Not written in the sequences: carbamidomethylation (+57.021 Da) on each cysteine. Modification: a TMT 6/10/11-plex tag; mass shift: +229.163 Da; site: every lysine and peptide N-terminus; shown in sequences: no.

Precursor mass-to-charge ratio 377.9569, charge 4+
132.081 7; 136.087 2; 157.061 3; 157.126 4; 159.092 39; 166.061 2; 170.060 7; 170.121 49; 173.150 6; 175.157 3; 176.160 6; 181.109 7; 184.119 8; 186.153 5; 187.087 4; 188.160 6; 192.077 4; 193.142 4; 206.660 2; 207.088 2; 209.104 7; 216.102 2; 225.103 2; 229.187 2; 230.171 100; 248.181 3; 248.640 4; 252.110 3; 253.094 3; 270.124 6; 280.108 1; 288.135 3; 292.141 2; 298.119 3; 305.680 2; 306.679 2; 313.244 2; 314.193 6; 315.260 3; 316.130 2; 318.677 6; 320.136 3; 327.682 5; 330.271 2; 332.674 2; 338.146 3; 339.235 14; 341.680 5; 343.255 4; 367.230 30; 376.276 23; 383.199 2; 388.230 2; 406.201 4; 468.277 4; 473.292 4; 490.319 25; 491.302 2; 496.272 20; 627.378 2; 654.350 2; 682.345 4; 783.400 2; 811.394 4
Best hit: HEWEAHNK
Assignment confidence: 0.99
Calculated mass: 1507.7938 Da | Error: +3.1 ppm | Share of listed intensity explained: 67% | Bonds covered: 7 of 7 | Protein match: Spectrin beta chain, non-erythrocytic 1 (Sptbn1, Q62261) | Position in protein: 2207-2214 | Observed mass: 1507.798 Da | Residues whose order the peaks leave open: none
Identified fragments: 376.28: y1+, 490.32: y2+, 627.38: y3+, 314.19: y3++, 367.23: b1+, 184.12: b1++, 496.27: b2+, 248.64: b2++, 682.35: b3+, 341.68: b3++, 811.39: b4+, 406.20: b4++, 473.29: y2-NH3+, 305.68: y3-NH3++, 332.67: b3-H2O++, 339.24: a1+, 468.28: a2+, 783.40: a4+, 181.11: int AH-CO, 209.10: int AH, 252.11: int HN, 288.14: int EW-CO, 298.12: int EW-H2O, 316.13: int EW, 320.14: int EAH-H2O, 338.15: int EAH, 159.09: W immonium, 230.17: tag ion

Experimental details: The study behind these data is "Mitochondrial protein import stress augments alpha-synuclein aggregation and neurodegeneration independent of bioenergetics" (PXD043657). The origin of the sample is Mus musculus. Sample conditions: material: spinal cord, Triton X-100 insoluble fraction; extract: 0.5% Triton X-100 insoluble fraction. Enzymatic digestion was performed using trypsin. Data acquired on Orbitrap Fusion Lumos.